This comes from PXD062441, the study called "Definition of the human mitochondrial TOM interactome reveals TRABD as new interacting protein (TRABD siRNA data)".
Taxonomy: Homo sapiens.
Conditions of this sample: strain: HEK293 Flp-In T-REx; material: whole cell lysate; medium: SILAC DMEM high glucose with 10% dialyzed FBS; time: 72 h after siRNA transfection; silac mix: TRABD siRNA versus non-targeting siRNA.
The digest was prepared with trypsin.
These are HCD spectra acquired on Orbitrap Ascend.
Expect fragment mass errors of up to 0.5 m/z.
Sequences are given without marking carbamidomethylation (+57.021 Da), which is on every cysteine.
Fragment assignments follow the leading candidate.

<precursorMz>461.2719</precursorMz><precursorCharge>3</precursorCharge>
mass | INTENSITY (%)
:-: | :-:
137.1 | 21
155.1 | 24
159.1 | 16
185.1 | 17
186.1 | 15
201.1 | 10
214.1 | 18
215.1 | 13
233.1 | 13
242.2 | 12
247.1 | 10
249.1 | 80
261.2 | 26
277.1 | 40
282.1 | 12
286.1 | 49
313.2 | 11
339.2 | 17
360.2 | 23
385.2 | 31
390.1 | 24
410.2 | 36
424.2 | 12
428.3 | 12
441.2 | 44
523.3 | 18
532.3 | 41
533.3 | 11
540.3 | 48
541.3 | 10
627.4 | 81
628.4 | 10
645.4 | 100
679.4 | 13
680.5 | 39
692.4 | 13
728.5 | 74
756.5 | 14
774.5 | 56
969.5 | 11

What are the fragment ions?
mz,ion
185.1,y1
201.1,b2
282.1,b3-H2O
313.2,y2
424.2,y3-NH3
441.2,y3
523.3,b6-H2O or y4-NH3
540.3,y4
627.4,y5
628.4,y5 isotope
728.5,y6
969.5,y9

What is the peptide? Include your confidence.
LSVLGAITSVQQR[+10.0083] (confidence 0.99)

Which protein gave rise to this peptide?
Eukaryotic peptide chain release factor subunit 1 (ETF1, P62495), residues 69 to 81.